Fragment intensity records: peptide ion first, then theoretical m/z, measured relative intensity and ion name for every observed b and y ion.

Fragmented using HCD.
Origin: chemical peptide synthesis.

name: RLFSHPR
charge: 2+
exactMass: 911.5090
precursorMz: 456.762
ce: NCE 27
moz: [756.415, 738.405, 643.331, 641.352, 496.263, 409.231, 378.711, 272.172, 175.119]
rel_int: [0.84, 0.20, 0.39, 1.00, 0.09, 0.06, 0.07, 0.38, 0.55]
assignment: ["y6", "b6", "y5", "b5", "y4", "y3", "y6^2", "y2", "y1"]

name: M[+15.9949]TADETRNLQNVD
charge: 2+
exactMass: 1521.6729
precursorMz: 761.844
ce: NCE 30
moz: [1290.574, 1274.597, 1203.560, 1176.531, 1088.533, 1048.473, 959.490, 935.389, 858.443, 695.325, 645.791, 588.769, 564.197, 524.740, 435.154, 347.156, 320.127, 249.090, 233.113]
rel_int: [0.34, 0.49, 0.62, 0.71, 0.34, 0.68, 0.18, 0.19, 0.20, 0.41, 1.00, 0.90, 0.14, 0.27, 0.20, 0.19, 0.50, 0.83, 0.31]
assignment: ["b11", "y11", "y10", "b10", "y9", "b9", "y8", "b8", "y7", "b12^2", "b11^2", "b10^2", "b5", "b9^2", "b4", "y3", "b3", "b2", "y2"]

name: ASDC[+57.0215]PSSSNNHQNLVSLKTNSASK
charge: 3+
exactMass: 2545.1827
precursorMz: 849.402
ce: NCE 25
moz: [1261.711, 1200.546, 1194.564, 1157.030, 1147.668, 1137.051, 1057.035, 1034.584, 1008.509, 964.993, 935.516, 921.477, 877.961, 848.484, 820.939, 806.344, 763.918, 756.810, 735.400, 705.251, 700.268, 695.388, 631.359, 618.219, 607.305, 574.338, 517.796, 506.257, 468.261, 434.134, 392.214, 274.103, 234.145, 159.076, 147.113]
rel_int: [0.01, 0.01, 0.05, 0.01, 0.02, 0.06, 1.00, 0.06, 0.12, 0.11, 0.13, 0.11, 0.05, 0.03, 0.02, 0.04, 0.03, 0.06, 0.04, 0.01, 0.03, 0.01, 0.02, 0.03, 0.05, 0.01, 0.01, 0.01, 0.05, 0.20, 0.01, 0.06, 0.02, 0.03, 0.02]
assignment: ["y12", "b23^2", "y22^2", "b22^2", "y11", "y21^2", "y20^2", "y10", "y19^2", "y18^2", "y9", "y17^2", "y16^2", "y8", "y15^2", "b15^2", "y14^2", "b14^2", "y7", "b7", "b13^2", "y13^2", "y12^2", "b6", "y6", "y11^2", "y10^2", "y5", "y9^2", "b4", "y4", "b3", "y2", "b2", "y1"]

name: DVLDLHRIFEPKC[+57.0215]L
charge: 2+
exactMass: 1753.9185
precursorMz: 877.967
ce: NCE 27
moz: [1238.653, 1199.635, 1109.610, 1062.576, 962.542, 849.458, 820.453, 812.419, 793.391, 770.919, 732.404, 714.377, 693.357, 668.356, 656.863, 646.323, 619.830, 600.321, 556.298, 555.309, 517.280, 443.214, 420.228, 328.187, 292.133, 215.103, 132.102]
rel_int: [0.82, 0.12, 0.22, 0.14, 0.10, 0.40, 0.27, 0.45, 0.08, 0.20, 0.66, 0.09, 0.12, 0.11, 0.24, 0.09, 0.10, 0.09, 0.06, 0.04, 1.00, 0.15, 0.10, 0.04, 0.36, 0.16, 0.06]
assignment: ["b10", "y9", "b9", "y8", "b8", "b7", "y13^2", "b13^2", "y6", "y12^2", "b12^2", "y11^2", "b6", "b11^2", "y10^2", "y5", "b10^2", "y9^2", "b5", "b9^2", "y4", "b4", "y3", "b3", "y2", "b2", "y1"]

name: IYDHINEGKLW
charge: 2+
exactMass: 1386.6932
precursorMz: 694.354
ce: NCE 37
moz: [1070.526, 942.432, 885.410, 756.367, 642.325, 529.241, 392.182, 318.181, 205.097]
rel_int: [0.10, 0.30, 0.24, 0.24, 0.31, 0.82, 0.07, 0.31, 1.00]
assignment: ["b9", "b8", "b7", "b6", "b5", "b4", "b3", "y2", "y1"]

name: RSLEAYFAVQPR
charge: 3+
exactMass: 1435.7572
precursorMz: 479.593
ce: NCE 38
moz: [938.473, 867.436, 720.367, 717.404, 570.336, 557.304, 519.274, 499.299, 486.267, 400.230, 357.224, 272.172, 175.119]
rel_int: [0.05, 0.20, 0.54, 0.51, 0.80, 0.80, 0.08, 0.67, 0.53, 0.28, 0.14, 0.66, 1.00]
assignment: ["b8", "b7", "b6", "y6", "y5", "b5", "b9^2", "y4", "b4", "y3", "b3", "y2", "y1"]

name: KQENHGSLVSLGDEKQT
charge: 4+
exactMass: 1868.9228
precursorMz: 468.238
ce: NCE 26
moz: [1080.543, 993.511, 894.443, 877.426, 811.910, 790.394, 781.359, 747.863, 683.341, 677.310, 637.305, 625.828, 620.289, 617.320, 597.317, 588.809, 584.295, 581.283, 540.775, 505.262, 497.259, 488.751, 447.725, 439.217, 417.554, 395.701, 391.183, 386.203, 376.219, 360.853, 347.667, 339.159, 319.156, 310.648, 257.161, 248.124, 120.066]
rel_int: [0.01, 0.01, 0.02, 0.02, 0.02, 0.03, 0.02, 0.01, 0.03, 0.35, 0.01, 0.04, 0.10, 0.01, 0.06, 0.04, 0.02, 0.04, 1.00, 0.12, 0.42, 0.04, 0.38, 0.07, 0.01, 0.04, 0.09, 0.03, 0.07, 0.04, 0.01, 0.04, 0.01, 0.03, 0.01, 0.03, 0.11]
assignment: ["b10", "b9", "b8", "y8", "b15^2", "y7", "b7", "b14^2", "b13^2", "y6", "b5", "b12^2", "y5", "y12^2", "b11^2", "y11^2", "b16^3", "y16^3", "b10^2", "y4", "b9^2", "y9^2", "b8^2", "y8^2", "b12^3", "y7^2", "b7^2", "b3", "y3", "b10^3", "b6^2", "y6^2", "b5^2", "y5^2", "b2", "y2", "y1"]

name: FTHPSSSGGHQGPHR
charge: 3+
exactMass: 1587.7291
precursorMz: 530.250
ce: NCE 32
moz: [1106.509, 1019.477, 932.445, 858.374, 845.413, 731.370, 670.814, 657.299, 639.286, 602.284, 594.311, 562.249, 553.758, 510.242, 498.220, 466.726, 466.252, 409.231, 386.182, 366.188, 249.123, 175.119]
rel_int: [0.03, 0.03, 0.02, 0.06, 0.05, 0.04, 0.07, 0.07, 0.03, 1.00, 0.16, 0.03, 0.18, 0.10, 0.02, 0.04, 0.24, 0.06, 0.16, 0.05, 0.02, 0.17]
assignment: ["y11", "y10", "y9", "b9", "y8", "y6", "y13^2", "b6", "b13^2", "y12^2", "y5", "b11^2", "y11^2", "y10^2", "b10^2", "y9^2", "y4", "y3", "b3", "y6^2", "b2", "y1"]

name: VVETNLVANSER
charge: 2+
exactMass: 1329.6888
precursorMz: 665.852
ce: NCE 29
moz: [1231.628, 1132.559, 1003.517, 940.510, 902.469, 826.467, 788.426, 755.430, 675.342, 656.361, 616.318, 576.274, 566.783, 543.277, 505.237, 502.262, 451.738, 429.234, 394.717, 391.194, 338.175, 328.187, 304.162, 199.144, 175.119]
rel_int: [0.04, 0.62, 0.42, 0.01, 0.31, 0.01, 0.30, 0.03, 0.92, 0.16, 0.02, 1.00, 0.03, 0.07, 0.25, 0.02, 0.01, 0.08, 0.01, 0.13, 0.01, 0.24, 0.04, 0.91, 0.09]
assignment: ["y11", "y10", "y9", "b9", "y8", "b8", "y7", "b7", "y6", "b6", "y11^2", "y5", "y10^2", "b5", "y4", "y9^2", "y8^2", "b4", "y7^2", "y3", "y6^2", "b3", "y2", "b2", "y1"]

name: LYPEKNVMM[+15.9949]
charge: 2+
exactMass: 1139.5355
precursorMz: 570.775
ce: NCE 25
moz: [1027.459, 975.497, 864.395, 844.456, 767.343, 745.388, 638.300, 514.233, 510.205, 432.701, 396.162, 297.094, 277.155, 166.053]
rel_int: [0.01, 0.01, 0.46, 0.01, 0.03, 0.01, 0.03, 0.04, 0.01, 1.00, 0.01, 0.02, 0.13, 0.01]
assignment: ["y8", "b8", "y7", "b7", "y6", "b6", "y5", "y8^2", "y4", "y7^2", "y3", "y2", "b2", "y1"]